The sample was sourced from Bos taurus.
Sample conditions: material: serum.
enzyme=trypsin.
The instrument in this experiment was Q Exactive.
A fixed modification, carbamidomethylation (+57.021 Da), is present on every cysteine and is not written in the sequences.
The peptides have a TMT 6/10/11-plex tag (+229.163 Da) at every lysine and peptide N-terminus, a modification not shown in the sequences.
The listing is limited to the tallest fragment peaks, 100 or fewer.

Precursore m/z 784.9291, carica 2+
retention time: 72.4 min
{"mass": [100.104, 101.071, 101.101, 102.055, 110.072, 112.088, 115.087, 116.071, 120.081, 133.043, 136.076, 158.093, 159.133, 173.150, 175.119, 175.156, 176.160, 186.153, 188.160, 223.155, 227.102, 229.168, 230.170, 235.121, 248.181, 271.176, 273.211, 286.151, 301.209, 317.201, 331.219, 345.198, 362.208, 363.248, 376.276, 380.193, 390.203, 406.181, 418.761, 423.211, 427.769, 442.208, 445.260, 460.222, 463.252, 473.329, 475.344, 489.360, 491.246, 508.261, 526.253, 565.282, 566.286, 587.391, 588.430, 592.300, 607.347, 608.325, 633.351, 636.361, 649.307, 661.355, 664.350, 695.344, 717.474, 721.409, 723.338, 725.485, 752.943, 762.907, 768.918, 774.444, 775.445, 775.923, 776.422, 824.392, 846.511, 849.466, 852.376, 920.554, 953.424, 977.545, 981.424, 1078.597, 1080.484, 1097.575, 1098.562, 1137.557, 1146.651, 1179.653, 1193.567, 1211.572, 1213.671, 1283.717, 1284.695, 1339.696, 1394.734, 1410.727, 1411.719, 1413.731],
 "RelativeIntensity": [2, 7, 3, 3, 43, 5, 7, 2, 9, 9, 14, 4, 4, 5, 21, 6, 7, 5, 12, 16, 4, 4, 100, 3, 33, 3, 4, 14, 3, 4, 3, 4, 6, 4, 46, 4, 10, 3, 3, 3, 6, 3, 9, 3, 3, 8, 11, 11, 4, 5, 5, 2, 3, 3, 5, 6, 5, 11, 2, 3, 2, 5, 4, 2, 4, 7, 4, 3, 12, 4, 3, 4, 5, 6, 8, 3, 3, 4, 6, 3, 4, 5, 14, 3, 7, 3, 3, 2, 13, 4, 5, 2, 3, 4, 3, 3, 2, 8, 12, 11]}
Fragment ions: 376.276 y1, 489.360 y2, 588.430 y3, 717.474 y4, 846.511 y5, 977.545 y6, 1078.597 y7, 1179.653 y8, 390.203 b1, 491.246 b2, 592.300 b3, 723.338 b4, 852.376 b5, 981.424 b6, 1080.484 b7, 1193.567 b8, 362.208 a1, 463.252 a2, 695.344 a4, 953.424 a6, 775.923 precursor-H2O^2, 776.422 precursor-NH3^2, 102.055 imm E, 133.043 imm C(cam), 230.170 intact tag
Suggested sequence: CTTMEEVLK
Match probability: 99%
Modifications: only the fixed ones
Molecular formula: C61[13C]8H119N13[15N]2O21S2
Precursor error: +5.2 ppm
Share of listed intensity explained: 37%
Bond coverage: 8 of 8
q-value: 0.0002
From protein: Complement component C7 (C7, Q29RQ1)
Position in protein: 353-361
Organism: Bos taurus
Observed mass: 1567.844 Da
Order taken from the database: none